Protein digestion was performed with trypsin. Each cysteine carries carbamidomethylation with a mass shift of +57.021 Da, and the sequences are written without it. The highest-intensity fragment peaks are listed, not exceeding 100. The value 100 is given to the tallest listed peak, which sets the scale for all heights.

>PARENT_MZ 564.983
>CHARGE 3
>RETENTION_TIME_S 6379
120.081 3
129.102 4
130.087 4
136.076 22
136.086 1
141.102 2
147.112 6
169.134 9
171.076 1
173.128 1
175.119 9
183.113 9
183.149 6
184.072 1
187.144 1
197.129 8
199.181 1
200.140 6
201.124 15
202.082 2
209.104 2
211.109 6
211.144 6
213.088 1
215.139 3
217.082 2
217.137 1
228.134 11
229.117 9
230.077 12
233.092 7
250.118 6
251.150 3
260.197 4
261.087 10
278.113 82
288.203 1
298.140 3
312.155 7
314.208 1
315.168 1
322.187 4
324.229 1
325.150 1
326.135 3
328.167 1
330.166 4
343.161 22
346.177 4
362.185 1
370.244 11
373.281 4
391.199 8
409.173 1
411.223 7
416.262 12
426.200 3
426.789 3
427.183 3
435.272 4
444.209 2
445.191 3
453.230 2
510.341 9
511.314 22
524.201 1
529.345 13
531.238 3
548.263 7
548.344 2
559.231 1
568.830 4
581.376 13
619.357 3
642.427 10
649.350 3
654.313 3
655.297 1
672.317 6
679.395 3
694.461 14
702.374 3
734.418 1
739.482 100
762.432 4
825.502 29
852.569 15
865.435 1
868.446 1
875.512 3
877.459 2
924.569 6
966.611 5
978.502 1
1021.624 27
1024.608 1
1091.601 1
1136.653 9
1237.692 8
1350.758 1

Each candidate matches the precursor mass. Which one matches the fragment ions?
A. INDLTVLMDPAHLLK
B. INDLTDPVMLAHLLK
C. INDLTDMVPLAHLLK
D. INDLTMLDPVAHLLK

Which one? B, INDLTDPVMLAHLLK. Matched ions (b and y): 13 for A, 19 for B, 17 for C and 13 for D.

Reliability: 0.99
Fragment matches:
m/z 147.112: y1
m/z 260.197: y2
m/z 373.281: y3
m/z 187.144: y3++
m/z 510.341: y4
m/z 581.376: y5
m/z 694.461: y6
m/z 825.502: y7
m/z 924.569: y8
m/z 1021.624: y9
m/z 511.314: y9++
m/z 1136.653: y10
m/z 568.830: y10++
m/z 1237.692: y11
m/z 619.357: y11++
m/z 228.134: b2
m/z 343.161: b3
m/z 672.317: b6
m/z 868.446: b8
m/z 129.102: y1-H2O
m/z 130.087: y1-NH3
m/z 211.109: b2-NH3
m/z 325.150: b3-H2O
m/z 326.135: b3-NH3
m/z 654.313: b6-H2O
m/z 655.297: b6-NH3
m/z 200.140: a2
m/z 315.168: a3
m/z 312.155: internal DPV
m/z 322.187: internal LAH
m/z 328.167: internal PVM
m/z 330.166: internal DLT
m/z 435.272: internal LAHL
m/z 444.209: internal NDLT
m/z 445.191: internal DLTD
m/z 453.230: internal MLAH
m/z 649.350: internal PVMLAH